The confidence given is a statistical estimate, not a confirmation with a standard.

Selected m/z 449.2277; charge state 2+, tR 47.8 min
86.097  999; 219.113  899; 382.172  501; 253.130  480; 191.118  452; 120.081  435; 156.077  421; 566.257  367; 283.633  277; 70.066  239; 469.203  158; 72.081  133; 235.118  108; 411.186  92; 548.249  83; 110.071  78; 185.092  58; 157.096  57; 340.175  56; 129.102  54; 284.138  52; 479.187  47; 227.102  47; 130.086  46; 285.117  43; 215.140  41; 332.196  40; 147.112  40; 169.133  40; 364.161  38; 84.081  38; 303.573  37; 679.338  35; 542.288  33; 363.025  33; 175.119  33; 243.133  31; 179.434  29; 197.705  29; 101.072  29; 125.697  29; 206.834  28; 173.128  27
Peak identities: 156.077 [y1] | 285.117 [y2] | 382.172 [y3] | 469.203 [y4] | 566.257 [y5] | 283.633 [y5²⁺] | 679.338 [y6] | 340.175 [y6²⁺] | 219.113 [b2] | 332.196 [b3] | 364.161 [y3-H2O] | 548.249 [y5-H2O] | 191.118 [a2] | 157.096 [int(PS-CO)] | 185.092 [int(PS)] | 227.102 [int(PE)] | 411.186 [int(PSPE)] | 70.066 [imm. P] | 86.097 [imm. L/I] | 110.071 [imm. H] | 120.081 [imm. F]
Rank 1: FALPSPEH (0.99)
Mods: none
Chemical formula: C42H60N10O12
Explained intensity: 79%
Source protein: NADH-cytochrome b5 reductase 3 (CYB5R3, P07514)
Residues: 62-69
Termini: one end was not made by the enzyme
Order not shown by the fragments: F1-A2

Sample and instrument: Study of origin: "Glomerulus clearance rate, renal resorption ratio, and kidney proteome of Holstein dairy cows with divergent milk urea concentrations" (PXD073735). Organism of origin: Bos taurus. The sample: strain: German Holstein; material: kidney cortex and medulla; medium: total mixed ration, 15% crude protein. Enzyme used for proteolysis: trypsin. Measurements were performed with Q Exactive HF as the instrument.